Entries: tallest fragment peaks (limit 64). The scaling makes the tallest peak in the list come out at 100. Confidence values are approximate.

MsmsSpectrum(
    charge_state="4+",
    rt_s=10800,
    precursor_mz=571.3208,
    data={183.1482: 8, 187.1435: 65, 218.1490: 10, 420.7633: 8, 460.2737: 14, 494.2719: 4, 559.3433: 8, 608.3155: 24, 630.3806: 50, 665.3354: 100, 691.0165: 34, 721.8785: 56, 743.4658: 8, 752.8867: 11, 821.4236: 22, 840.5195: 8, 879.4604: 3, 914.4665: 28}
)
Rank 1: RADFILYHQANLPIAVIEAK
Confidence: good, 90%
Not ruled out: none in contention
Modified residues: none | Molecular formula: C106H168N28O28 | Matched intensity: 63% | Bonds covered: 9 of 19 | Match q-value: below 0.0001 | Protein: Type I restriction enzyme EcoAI R protein (hsdR, Q88DS9) | Residues: 56-75 | Precursor neutral mass: 2281.254 Da
Fragment annotation: 218.1490 -> y(2) | 420.7633 -> y(8)++ | 460.2737 -> y(4) | 559.3433 -> y(5) | 608.3155 -> b(10)++ | 630.3806 -> y(6) | 665.3354 -> b(11)++ | 721.8785 -> b(12)++ | 743.4658 -> y(7) | 840.5195 -> y(8) | 879.4604 -> b(7)

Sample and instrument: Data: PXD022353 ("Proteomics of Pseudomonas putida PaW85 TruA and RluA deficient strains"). The sample was obtained from Pseudomonas putida KT2440. Sample conditions: strain: PaW85 (KT2440 isogenic); material: whole cells; genotype: rluA deletion; medium: M9 glucose + casamino acids; time: mid-log phase. The proteins underwent trypsin digestion. Mass spectrometer used: LTQ Orbitrap XL.